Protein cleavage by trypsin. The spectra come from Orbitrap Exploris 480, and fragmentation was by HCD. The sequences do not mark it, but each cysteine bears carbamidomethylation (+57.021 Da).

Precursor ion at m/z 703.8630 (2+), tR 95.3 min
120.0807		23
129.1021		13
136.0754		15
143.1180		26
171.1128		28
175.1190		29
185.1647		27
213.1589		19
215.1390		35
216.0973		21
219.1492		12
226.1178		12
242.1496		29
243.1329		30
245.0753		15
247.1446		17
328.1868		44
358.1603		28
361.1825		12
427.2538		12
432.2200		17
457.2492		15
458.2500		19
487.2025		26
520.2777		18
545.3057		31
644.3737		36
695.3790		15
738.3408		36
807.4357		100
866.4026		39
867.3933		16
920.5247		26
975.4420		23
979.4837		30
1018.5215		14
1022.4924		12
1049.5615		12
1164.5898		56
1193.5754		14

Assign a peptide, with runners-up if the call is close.
LEDEIYVLAGER
Match probability: 0.99
Competing matches: none

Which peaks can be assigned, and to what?
136.0754 (Imm-Y), 175.1190 (y(1)), 185.1647 (VL-CO internal), 213.1589 (VL internal), 215.1390 (a(2)), 242.1496 (LAG internal), 243.1329 (b(2)), 245.0753 (ED internal), 358.1603 (b(3)), 361.1825 (y(3)), 432.2200 (y(4)), 487.2025 (b(4)), 545.3057 (y(5)), 644.3737 (y(6)), 807.4357 (y(7)), 920.5247 (y(8)), 1049.5615 (y(9)), 1164.5898 (y(10))